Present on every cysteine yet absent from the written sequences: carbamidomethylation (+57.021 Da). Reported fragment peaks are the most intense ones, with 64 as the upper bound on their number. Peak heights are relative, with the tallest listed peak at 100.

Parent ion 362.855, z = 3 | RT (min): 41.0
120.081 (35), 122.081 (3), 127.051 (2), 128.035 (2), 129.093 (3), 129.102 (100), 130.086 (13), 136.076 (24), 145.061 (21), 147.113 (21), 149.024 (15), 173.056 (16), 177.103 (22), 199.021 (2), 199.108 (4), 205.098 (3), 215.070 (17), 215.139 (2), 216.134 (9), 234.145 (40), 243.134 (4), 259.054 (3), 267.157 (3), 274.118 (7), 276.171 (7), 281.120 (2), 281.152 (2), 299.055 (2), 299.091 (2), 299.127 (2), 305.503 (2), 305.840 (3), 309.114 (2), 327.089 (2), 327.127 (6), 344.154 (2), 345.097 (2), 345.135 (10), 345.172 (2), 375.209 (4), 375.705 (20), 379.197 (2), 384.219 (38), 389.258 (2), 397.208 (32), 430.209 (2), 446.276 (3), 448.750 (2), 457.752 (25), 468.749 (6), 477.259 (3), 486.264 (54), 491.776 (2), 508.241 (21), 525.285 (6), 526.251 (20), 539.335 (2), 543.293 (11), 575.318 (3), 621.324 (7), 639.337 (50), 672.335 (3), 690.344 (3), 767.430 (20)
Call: DGFKLEYSK, secure
Molecular formula: C50H75N11O16
Monoisotopic mass: 1085.5393 Da
Matched intensity: 85%
From protein: Apoptosis-inducing factor 3 (AIFM3, Q96NN9)
Residues: 284-292
Species: Homo sapiens
Neutral mass: 1085.543 Da
Stretches of unproven order: none
Interpreted peaks: Imm-F at 120.081, y1-H2O at 129.102, y1-NH3 at 130.086, Imm-Y at 136.076, a2 at 145.061, y1 at 147.113, b2 at 173.056, internal GF-CO at 177.103, y3^2 at 199.108, internal GF at 205.098, internal LE-CO at 215.139, y2-H2O at 216.134, y2 at 234.145, internal LE at 243.134, internal FK at 276.171, b5^2 at 281.152, y7^3 at 305.503, y6-NH3^2 at 375.705, y3-H2O at 379.197, y6^2 at 384.219, internal FKL at 389.258, y3 at 397.208, b4-H2O at 430.209, internal GFKL at 446.276, y7-H2O^2 at 448.750, y7^2 at 457.752, y8-H2O^2 at 477.259, y8^2 at 486.264, y4-H2O at 508.241, y4 at 526.251, b5-H2O at 543.293, y5-H2O at 621.324, y5 at 639.337, b6-H2O at 672.335, b6 at 690.344, y6 at 767.430

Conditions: Sample from Homo sapiens. Enzyme: trypsin. How were the ions fragmented? By HCD.